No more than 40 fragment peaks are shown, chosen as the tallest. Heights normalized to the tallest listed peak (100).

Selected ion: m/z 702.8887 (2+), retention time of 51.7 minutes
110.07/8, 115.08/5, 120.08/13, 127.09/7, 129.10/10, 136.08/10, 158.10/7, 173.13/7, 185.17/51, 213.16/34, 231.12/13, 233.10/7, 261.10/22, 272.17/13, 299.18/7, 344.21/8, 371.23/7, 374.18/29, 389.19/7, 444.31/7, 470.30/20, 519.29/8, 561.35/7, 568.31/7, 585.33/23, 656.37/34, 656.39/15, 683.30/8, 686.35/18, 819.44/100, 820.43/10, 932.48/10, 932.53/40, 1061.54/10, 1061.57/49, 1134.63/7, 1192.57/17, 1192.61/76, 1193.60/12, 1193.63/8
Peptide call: IVMELYADVVPR - 0.99
Modified residues: none
Molecular formula: C64H105N15O18S
Monoisotopic mass: 1403.7483 Da
Error: +10.4 ppm
Matched intensity: 64%
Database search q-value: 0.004
Species: Cannabis sativa
Precursor neutral mass: 1403.763 Da
Stretches of unproven order: I1-V2, P11-R12
Annotated peaks: 272.17 = y2 +PR | 470.30 = y4 +VV | 585.33 = y5 +D | 656.37 = y6 +A | 819.44 = y7 +Y | 932.53 = y8 +L | 1061.57 = y9 +E | 1192.61 = y10 +M | 213.16 = b2 +IV | 820.43 = b7 | 568.31 = b5-18 | 185.17 = a2 | 231.12 = VM internal | 136.08 = imm Y

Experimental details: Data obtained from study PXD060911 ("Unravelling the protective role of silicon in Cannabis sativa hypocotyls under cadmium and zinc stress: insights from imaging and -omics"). The sample was taken from Cannabis sativa. Recorded for this sample: material: hypocotyl; treatment: cadmium + silicon. Protease for the digest: trypsin. Instrument and fragmentation method: TripleTOF 6600, CID.